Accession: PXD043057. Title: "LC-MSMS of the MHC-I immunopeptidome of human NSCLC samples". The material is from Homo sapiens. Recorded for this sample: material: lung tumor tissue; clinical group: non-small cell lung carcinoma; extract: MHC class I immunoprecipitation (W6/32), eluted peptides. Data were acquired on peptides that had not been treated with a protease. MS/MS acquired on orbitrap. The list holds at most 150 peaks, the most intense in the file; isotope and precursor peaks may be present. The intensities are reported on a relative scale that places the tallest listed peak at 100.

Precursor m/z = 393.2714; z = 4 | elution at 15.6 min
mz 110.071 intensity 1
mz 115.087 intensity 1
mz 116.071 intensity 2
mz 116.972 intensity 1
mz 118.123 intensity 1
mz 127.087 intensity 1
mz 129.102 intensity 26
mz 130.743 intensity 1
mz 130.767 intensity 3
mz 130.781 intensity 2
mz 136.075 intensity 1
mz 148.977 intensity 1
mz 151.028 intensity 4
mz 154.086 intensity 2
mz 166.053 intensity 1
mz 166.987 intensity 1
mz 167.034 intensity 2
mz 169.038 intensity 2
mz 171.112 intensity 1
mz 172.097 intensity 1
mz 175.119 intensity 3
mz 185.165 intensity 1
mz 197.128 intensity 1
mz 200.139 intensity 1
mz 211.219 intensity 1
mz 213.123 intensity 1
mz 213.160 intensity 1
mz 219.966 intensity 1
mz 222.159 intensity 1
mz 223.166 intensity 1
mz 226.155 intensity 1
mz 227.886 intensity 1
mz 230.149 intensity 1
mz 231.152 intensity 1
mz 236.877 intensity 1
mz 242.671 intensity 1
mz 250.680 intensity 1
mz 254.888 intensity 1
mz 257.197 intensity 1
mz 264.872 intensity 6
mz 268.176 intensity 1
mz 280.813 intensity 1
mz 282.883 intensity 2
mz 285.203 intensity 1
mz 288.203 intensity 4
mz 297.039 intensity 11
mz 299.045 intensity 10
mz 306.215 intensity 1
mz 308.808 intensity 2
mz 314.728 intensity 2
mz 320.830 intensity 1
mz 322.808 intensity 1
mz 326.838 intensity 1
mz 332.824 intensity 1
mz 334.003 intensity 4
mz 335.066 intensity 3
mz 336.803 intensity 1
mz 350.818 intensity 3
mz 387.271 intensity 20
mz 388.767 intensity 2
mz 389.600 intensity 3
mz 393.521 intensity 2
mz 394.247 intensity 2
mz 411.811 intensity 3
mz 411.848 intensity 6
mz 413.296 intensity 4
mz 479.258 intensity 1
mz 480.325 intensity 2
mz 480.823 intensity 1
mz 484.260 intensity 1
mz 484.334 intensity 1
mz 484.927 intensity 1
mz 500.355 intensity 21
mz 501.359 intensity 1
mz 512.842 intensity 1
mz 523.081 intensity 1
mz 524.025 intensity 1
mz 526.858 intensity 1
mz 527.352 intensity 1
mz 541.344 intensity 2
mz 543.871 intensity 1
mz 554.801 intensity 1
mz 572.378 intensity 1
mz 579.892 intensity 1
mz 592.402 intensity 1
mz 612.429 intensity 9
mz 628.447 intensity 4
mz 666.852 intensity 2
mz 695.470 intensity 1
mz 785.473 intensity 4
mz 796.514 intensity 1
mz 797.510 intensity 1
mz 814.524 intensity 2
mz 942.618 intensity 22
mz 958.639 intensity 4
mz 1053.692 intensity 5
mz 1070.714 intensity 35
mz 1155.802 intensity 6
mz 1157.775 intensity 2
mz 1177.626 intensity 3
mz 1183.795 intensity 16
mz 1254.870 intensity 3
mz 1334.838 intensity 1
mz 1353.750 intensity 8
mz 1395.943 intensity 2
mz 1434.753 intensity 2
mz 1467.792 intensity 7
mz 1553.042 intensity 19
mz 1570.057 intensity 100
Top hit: RKKAKTTKKIVLR (99%)
Modifications: none
Formula: C70H136N24O16
Explained intensity: 60%
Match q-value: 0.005
Observed mass: 1569.056 Da
Fragment ions:
- y1, 175.119
- b4++, 242.671
- y4++, 250.680
- b2-NH3, 268.176
- b2, 285.203
- y2, 288.203
- y5-NH3++, 306.215
- y5++, 314.728
- y3, 387.271
- precursor-H2O++++, 388.767
- b3, 413.296
- b4, 484.334
- y4, 500.355
- y4 isotope, 501.359
- precursor+++, 524.025
- b9-H2O++, 526.858
- b9-NH3++, 527.352
- y9++, 543.871
- b10++, 592.402
- b5, 612.429
- y5, 628.447
- b6-H2O, 695.470
- b7-H2O, 796.514
- b7-H2O isotope, 797.510
- b7, 814.524
- b8, 942.618
- y8, 958.639
- b9-NH3, 1053.692
- b9, 1070.714
- a10, 1155.802
- y10, 1157.775
- b10, 1183.795
- b12, 1395.943
- precursor, 1570.057